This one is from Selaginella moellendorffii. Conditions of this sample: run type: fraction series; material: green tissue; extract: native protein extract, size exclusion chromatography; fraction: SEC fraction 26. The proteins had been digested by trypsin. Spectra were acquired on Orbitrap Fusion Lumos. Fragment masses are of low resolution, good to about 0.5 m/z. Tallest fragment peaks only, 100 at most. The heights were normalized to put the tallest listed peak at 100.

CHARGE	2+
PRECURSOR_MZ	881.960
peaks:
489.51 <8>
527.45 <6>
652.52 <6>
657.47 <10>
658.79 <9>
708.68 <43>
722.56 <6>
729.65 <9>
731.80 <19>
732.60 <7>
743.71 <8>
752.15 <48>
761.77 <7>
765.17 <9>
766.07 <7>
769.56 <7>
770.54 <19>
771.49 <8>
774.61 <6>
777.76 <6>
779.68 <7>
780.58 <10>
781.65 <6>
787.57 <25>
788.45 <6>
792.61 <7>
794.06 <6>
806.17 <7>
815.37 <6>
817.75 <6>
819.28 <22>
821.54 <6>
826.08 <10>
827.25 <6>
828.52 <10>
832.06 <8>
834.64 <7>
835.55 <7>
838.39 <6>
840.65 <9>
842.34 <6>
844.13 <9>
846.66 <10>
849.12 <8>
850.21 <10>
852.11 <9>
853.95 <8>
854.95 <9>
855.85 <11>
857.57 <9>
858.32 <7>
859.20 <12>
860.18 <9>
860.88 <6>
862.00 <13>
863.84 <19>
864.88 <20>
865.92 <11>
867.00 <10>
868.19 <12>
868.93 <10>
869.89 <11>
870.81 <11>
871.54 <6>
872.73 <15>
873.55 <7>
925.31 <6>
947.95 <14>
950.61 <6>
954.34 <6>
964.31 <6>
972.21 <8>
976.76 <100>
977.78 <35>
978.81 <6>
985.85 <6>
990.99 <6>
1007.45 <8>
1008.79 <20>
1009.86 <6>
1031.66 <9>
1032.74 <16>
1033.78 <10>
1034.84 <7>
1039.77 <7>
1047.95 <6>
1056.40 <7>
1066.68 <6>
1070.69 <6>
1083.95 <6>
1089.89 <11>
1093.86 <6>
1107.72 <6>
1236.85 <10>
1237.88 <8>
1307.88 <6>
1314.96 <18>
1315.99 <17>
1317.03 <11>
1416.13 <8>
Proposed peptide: FISPDNIPVQYGGLSR [90%]
Mods: none | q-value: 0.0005 | Neutral mass: 1761.905 Da
Assignments: 489.51: y5, 652.52: y6, 657.47: b6-NH3, 708.68: y13++, 752.15: y14++, 769.56: b7-H2O, 770.54: b7-NH3, 771.49: b7-NH3 13C, 780.58: y7, 781.65: y7 13C, 787.57: b7, 788.45: b7 13C, 976.76: y9, 977.78: y9 13C, 1089.89: y10, 1093.86: b10-H2O